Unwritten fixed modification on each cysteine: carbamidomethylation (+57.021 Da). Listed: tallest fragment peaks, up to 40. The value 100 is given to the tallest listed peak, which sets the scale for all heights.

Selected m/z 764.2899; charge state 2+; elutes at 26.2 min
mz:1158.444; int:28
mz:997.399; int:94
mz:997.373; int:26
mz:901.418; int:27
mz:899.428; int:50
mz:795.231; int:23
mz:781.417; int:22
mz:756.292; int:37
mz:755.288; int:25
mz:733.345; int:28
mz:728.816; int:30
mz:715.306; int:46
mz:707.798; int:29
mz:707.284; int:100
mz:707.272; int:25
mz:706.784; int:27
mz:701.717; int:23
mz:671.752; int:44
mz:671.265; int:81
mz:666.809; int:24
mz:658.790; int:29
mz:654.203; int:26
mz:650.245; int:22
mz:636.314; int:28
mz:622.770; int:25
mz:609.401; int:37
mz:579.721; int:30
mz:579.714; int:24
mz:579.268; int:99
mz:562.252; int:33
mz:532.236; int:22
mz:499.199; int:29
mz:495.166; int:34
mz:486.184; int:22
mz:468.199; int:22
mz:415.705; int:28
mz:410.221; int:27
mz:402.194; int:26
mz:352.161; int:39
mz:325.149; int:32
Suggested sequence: EGPSCPS[Phospho]PGPFCR
Probability: 0.90
Close rivals: none
Formula: C60H91N18O23PS2 | Theoretical neutral mass: 1526.5684 Da | Error: -2.0 ppm | Explained intensity: 36% | Source protein: C2 domain-containing protein 3 (C2CD3, Q4AC94) | Position in protein: 2108-2120 | Organism: Homo sapiens | Residues whose order the peaks leave open: E1-G2, P3-C5, P6-S7, P8-G9, P10-R13
Assignments:
| m/z | ion |
|---|---|
| 499.199 | y8²⁺ |
| 562.252 | y4-NH3 |
| 579.268 | y4 |
| 671.265 | y11²⁺ |
| 715.306 | p-H3PO4²⁺ |
| 733.345 | y6 |
| 755.288 | p-H2O²⁺ |
| 795.231 | b7 |
| 899.428 | y8-H3PO4 |
| 997.399 | y8 |

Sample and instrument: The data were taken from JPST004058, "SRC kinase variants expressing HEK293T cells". The sample comes from Homo sapiens. Conditions of this sample: strain: HEK293T; material: cell lysate; extract: TiO2 phosphopeptide enrichment. The protein sample was treated with trypsin for digestion.